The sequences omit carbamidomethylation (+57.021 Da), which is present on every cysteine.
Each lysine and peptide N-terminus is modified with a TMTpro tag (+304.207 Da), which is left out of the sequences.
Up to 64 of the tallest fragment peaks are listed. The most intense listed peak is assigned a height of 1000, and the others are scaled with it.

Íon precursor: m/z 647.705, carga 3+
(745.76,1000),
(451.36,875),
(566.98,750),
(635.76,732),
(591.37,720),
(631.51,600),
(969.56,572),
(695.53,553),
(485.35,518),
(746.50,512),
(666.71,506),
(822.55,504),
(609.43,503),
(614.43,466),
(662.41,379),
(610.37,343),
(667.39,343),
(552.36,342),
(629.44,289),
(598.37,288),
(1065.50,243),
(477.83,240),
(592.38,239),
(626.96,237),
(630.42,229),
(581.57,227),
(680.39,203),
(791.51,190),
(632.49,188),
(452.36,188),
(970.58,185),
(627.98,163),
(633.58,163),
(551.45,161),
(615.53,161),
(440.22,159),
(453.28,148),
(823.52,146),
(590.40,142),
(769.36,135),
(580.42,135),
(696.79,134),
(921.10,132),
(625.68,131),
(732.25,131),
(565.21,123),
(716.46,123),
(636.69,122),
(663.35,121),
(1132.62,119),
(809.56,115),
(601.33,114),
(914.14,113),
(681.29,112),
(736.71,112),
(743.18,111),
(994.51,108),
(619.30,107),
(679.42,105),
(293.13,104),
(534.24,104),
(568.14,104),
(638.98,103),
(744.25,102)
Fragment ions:
440.22  a1
451.36  y1
452.36  y1+i
485.35  b6(2+)
552.36  y2
566.98  b7(2+)
609.43  y3
631.51  b8(2+)
666.71  b9(2+)
680.39  y4
681.29  y4+i
695.53  b10(2+)
745.76  b11(2+)
791.51  y5-18
809.56  y5
822.55  b5
823.52  b5+i
969.56  b6
970.58  b6+i
1132.62  b7
Best hit: YALGLFYEAGTK
How sure: 99%
Molecular formula: C80[13C]14H143N15[15N]4O24
Monoisotopic mass: 1940.0904 Da
Share of listed intensity explained: 47%
Bonds covered: 7 of 11
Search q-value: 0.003
From protein: Renalase (RNLS, Q5VYX0)
Organism: Homo sapiens
Neutral mass: 1940.093 Da
Stretches of unproven order: Y1-L5

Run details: The sample originates from Homo sapiens. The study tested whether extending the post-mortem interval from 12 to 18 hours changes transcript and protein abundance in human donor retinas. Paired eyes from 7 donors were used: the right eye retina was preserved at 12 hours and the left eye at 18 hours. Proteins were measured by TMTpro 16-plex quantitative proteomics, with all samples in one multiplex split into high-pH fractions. Conditions of this sample: material: retina (macular punch inferior to fovea); mixed in multiplex: post-mortem interval 12 h and 18 h, 7 donors; fraction: high pH fraction 34% acetonitrile. Digestion enzyme: trypsin. Note that the data were acquired on Orbitrap Eclipse with CID fragmentation. Fragment tolerance: 0.5 m/z.